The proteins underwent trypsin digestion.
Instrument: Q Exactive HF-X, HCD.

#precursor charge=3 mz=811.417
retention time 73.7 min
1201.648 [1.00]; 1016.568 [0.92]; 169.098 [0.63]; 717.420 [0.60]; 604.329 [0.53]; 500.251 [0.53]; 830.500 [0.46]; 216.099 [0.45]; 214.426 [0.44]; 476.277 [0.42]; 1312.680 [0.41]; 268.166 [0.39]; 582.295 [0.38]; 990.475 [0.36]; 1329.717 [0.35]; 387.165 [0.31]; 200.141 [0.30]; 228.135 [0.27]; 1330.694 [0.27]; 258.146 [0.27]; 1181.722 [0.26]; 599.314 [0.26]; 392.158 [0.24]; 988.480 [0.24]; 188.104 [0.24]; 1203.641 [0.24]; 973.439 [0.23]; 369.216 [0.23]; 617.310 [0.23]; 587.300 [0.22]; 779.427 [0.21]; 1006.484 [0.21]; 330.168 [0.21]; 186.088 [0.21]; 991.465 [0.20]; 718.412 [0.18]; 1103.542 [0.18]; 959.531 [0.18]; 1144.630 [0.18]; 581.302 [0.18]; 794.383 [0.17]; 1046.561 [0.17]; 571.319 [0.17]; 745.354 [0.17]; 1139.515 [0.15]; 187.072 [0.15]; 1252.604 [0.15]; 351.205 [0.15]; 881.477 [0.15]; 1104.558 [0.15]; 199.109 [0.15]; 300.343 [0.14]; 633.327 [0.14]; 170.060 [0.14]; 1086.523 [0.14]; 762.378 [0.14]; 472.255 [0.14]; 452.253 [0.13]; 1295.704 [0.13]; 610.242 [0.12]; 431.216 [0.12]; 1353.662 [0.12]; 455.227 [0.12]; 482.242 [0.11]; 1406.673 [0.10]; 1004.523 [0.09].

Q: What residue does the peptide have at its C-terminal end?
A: Lysine, i.e. K.

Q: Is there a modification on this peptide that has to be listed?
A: No modification to report.

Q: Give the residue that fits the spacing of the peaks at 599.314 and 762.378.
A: Taking the difference yields 163.064, in agreement with tyrosine (Y), residue mass 163.063.

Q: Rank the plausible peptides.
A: NTGNIVYNNIQGQGELLQSIEK [high, 99%]

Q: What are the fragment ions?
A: 476.277 = y4, 604.329 = y5, 717.420 = y6, 830.500 = y7, 959.531 = y8, 1016.568 = y9, 1144.630 = y10, 1201.648 = y11, 1329.717 = y12, 216.099 = b2, 387.165 = b4, 500.251 = b5, 599.314 = b6, 762.378 = b7, 990.475 = b9, 1103.542 = b10, 258.146 = y2-H2O, 587.300 = y5-NH3, 1312.680 = y12-NH3, 482.242 = b5-H2O, 581.302 = b6-H2O, 582.295 = b6-NH3, 745.354 = b7-NH3, 973.439 = b9-NH3, 1086.523 = b10-NH3, 188.104 = a2, 472.255 = a5, 571.319 = a6, 186.088 = int QG, 187.072 = int GE, 200.141 = int NI-CO, 228.135 = int NI, 330.168 = int SIE, 392.158 = int YNN

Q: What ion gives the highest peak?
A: You are looking at y11 at m/z 1201.648, which corresponds to the last 11 residues (GQGELLQSIEK), charge 1+.

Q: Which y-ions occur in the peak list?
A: y4, y5, y6, y7, y8, y9, y10, y11 and y12.

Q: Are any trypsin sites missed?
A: No, none.